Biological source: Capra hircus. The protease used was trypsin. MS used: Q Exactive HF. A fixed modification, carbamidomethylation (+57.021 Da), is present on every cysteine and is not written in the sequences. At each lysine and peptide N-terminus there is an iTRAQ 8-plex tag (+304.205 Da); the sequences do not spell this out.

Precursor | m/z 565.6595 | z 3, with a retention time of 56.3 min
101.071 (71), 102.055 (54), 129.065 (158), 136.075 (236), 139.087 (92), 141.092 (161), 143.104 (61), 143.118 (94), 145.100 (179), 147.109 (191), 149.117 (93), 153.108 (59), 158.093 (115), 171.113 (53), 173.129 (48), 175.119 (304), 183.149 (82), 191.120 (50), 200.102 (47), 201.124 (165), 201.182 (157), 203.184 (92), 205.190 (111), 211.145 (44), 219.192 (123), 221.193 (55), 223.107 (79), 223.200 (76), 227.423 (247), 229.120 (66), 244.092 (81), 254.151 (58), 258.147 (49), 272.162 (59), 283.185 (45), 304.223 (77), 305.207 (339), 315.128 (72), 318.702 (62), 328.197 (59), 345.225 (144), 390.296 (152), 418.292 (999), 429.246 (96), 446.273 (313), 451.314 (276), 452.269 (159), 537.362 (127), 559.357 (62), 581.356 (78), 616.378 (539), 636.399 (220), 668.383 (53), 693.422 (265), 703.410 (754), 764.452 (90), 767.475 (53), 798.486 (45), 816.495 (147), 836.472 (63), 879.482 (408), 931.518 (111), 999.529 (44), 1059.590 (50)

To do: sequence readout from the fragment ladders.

The precursor, m/z 565.6595 with charge state 3+, has neutral mass 1693.957 Da.

Reading the y ions from the C-terminus, with water plus a proton (19.018) as the start:
y1 175.119: +156.101 = R
y3 345.225: +170.106 = perhaps A + V, or G + L/I (order unknown)
y4 446.273: +101.048 = T
y5 559.357: +113.084 = L/I
y6 616.378: +57.021 = G
y7 703.410: +87.032 = S
y8 816.495: +113.085 = L/I
y9 931.518: +115.023 = D
y(n) 1059.590: +128.072 = perhaps Q, or A + G (order unknown)
MH+ - last y ion: 635.37 = residues left unassigned

In the b series, reading runs from the N-terminus and begins at a proton (1.007):
b1 418.292: +417.285 = L/I with the terminal +304.21
b3 636.399: +218.107 = perhaps A + F (order unknown)
b4 693.422: +57.023 = G
b5 764.452: +71.030 = A
b6 879.482: +115.030 = D

Result: L[gap 218.107]GADLSGLT[gap 170.106]R, incomplete where a mass is shown. L = Leu or Ile.

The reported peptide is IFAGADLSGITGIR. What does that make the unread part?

Gap 218.107 -> FA (218.106)
Gap 170.106 -> GI (170.106)
Peptide mass: 1693.967 Da (calculated).

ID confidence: almost certain
Explained peaks:
b1	418.292
y7	703.410
y6	616.378
b6	879.482
y4	446.273
y1	175.119
b4	693.422
b3	636.399
internal LS	201.124
internal AG	129.065
a1	390.296
y8	816.495
y3	345.225
a2	537.362
y1-NH3	158.093
y9	931.518
y4-NH3	429.246
internal GI-CO	143.118
b5	764.452
internal GAD	244.092
internal AGAD	315.128
internal AG-CO	101.071
internal DL	229.120
y5	559.357
y3-NH3	328.197
internal GIT	272.162
internal GIT-H2O	254.151
internal GI	171.113
y11	1059.590
internal LSG	258.147
internal LS-CO	173.129
internal AGA	200.102
y8-H2O	798.486